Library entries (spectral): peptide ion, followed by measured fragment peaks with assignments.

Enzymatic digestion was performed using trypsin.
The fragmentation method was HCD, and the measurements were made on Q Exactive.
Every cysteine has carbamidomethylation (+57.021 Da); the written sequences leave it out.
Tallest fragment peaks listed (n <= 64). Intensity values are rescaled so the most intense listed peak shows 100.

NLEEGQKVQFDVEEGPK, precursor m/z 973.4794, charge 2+
120.860  16.9;
125.505  16.3;
129.102  56.5 "y1-H2O";
136.942  21.3;
153.620  25.0;
153.631  21.6;
183.114  28.4;
187.755  17.3;
200.140  100.0 "a2";
209.100  20.4;
226.154  25.6 "y2-H2O";
228.135  84.7 "b2";
231.988  20.6;
235.119  42.4;
244.165  42.8 "y2";
254.149  19.3;
260.563  19.7;
265.231  23.1;
280.265  18.9;
301.086  25.5;
301.188  90.6 "y3";
313.873  21.3;
338.236  18.1;
357.177  42.7 "b3";
362.702  19.9;
470.464  20.6;
559.273  34.2 "y5";
588.306  23.9;
609.335  29.2;
610.342  33.2;
658.350  36.9;
850.222  22.6;
898.463  24.9 "b8";
920.435  24.2 "y8";
1031.487  33.3;
1048.477  43.5;
1049.497  24.0;
1147.567  46.8 "y10";
1163.820  23.7;
1275.662  41.3 "y11";
1331.775  28.8;
1460.743  25.0 "y13";
1639.048  25.1;
1882.082  27.6
Reliability: high

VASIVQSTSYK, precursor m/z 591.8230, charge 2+
120.081  13.3;
129.103  53.2 "y1-H2O";
130.086  22.5 "y1-NH3";
136.076  39.3 "imm. Y";
143.108  7.3;
143.118  85.1 "a2";
147.113  33.3 "y1";
155.118  16.4;
158.093  9.4;
159.113  28.0;
171.113  69.3 "b2";
171.149  12.3;
173.129  55.4 "internal-SI-CO";
175.119  27.2;
185.165  10.7;
187.108  30.6;
187.144  100.0;
199.180  25.6;
201.123  36.0 "internal-SI";
215.139  28.4;
219.117  8.6;
223.108  14.5;
226.155  13.3;
227.176  24.5;
228.135  15.1 "internal-VQ";
240.134  55.6 "b3-H2O";
254.150  15.4;
258.145  69.5 "b3";
284.160  8.0;
298.213  10.6;
300.192  7.9 "internal-SIV";
310.176  13.2 "y2";
325.223  11.8;
329.219  8.0;
343.234  16.1 "a4";
353.219  14.7 "b4-H2O";
357.215  8.2;
371.230  18.6 "b4";
397.208  21.9 "y3";
418.730  8.3;
498.257  20.0 "y4";
585.288  43.8 "y5";
601.289  23.9;
647.311  17.0;
648.311  22.1;
695.333  10.4 "y6-H2O";
696.324  28.4 "y6-NH3";
711.312  11.4;
712.313  12.5;
713.345  33.4 "y6";
720.346  23.9;
760.395  9.0;
761.394  15.7;
787.356  14.4;
809.404  8.2;
812.414  73.3 "y7";
836.454  8.1;
883.409  16.2;
886.430  9.5;
925.499  14.7 "y8";
957.452  12.4;
970.443  66.2;
1012.525  52.1 "y9";
1083.572  27.2 "y10"
Reliability: high

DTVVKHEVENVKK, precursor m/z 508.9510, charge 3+
126.055  8.6;
126.091  3.8;
128.107  3.2;
129.066  3.1;
129.103  100.0 "y1-H2O";
130.087  15.3 "y1-NH3";
144.066  23.1;
147.113  15.9 "y1";
166.061  3.0;
171.149  3.6;
173.129  44.3;
175.119  8.1;
183.113  5.5;
183.149  9.0;
185.165  10.2;
189.087  19.4 "a2";
199.072  5.0 "b2-H2O";
200.140  4.1;
201.124  22.5;
213.159  3.1;
215.140  3.5;
217.082  9.6 "b2";
226.119  8.1;
228.134  3.9;
228.171  5.8;
231.125  9.7;
243.146  3.6;
251.150  11.4;
253.094  3.4;
257.197  3.4 "y2-H2O";
260.198  7.7;
267.108  4.1;
270.146  3.0;
275.208  11.7 "y2";
289.162  5.0;
298.141  7.4 "b3-H2O";
343.162  2.9 "internal-VEN";
364.235  5.4;
397.255  3.3;
408.719  3.4;
409.262  4.4;
446.287  2.9;
488.319  2.8 "y4";
491.265  3.0;
491.768  6.8 "y8 2+";
502.335  4.5;
555.818  3.8 "y9 2+";
565.271  2.8;
603.384  10.7;
605.291  5.2;
606.291  7.4;
617.361  4.4 "y5";
654.887  4.1 "y11 2+";
662.327  36.9;
704.431  25.7;
708.331  4.5;
716.427  5.5 "y6";
804.423  5.0;
815.429  4.6;
816.431  10.2;
817.523  14.4;
836.432  4.6;
845.476  5.9 "y7";
982.533  7.9 "y8"
Reliability: high

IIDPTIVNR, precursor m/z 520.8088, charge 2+
120.081  28.0;
127.087  15.9;
128.071  4.6;
129.103  43.4;
130.087  14.4;
136.076  18.5;
143.118  9.6;
147.113  18.7;
158.093  6.8 "y1-NH3";
159.092  12.3;
169.134  6.3;
171.114  7.6 "internal-PT-CO";
171.149  16.9;
173.129  8.9;
175.119  31.2 "y1";
185.092  5.9;
185.165  6.0;
186.124  5.1;
197.129  6.1;
199.108  6.0 "internal-PT";
199.144  11.8;
199.181  57.4 "a2";
200.104  7.1;
201.123  9.5;
212.103  4.5;
216.098  6.3;
225.098  6.8;
227.176  14.0 "b2";
228.134  6.3;
229.131  5.0;
232.140  5.9;
233.165  4.8;
244.166  5.3;
249.160  4.7;
258.146  5.1;
260.197  7.0;
261.159  10.5;
270.181  6.5;
285.093  9.8;
289.162  5.5 "y2";
312.192  4.6 "internal-PTI";
331.208  5.7;
338.182  4.9;
342.202  4.6 "b3";
350.211  9.5 "y6 2+";
371.203  4.8 "y3-NH3";
388.228  12.6 "y3";
416.262  5.3;
444.292  6.9;
499.292  4.5;
501.315  12.1 "y4";
515.256  12.6;
547.305  7.8;
557.296  5.7;
602.365  12.2 "y5";
609.313  7.2;
624.350  6.2;
681.403  4.6 "y6-H2O";
682.395  6.5 "y6-NH3";
684.361  5.1;
699.415  100.0 "y6";
814.442  33.1 "y7";
873.477  5.0;
1002.521  8.3
Reliability: high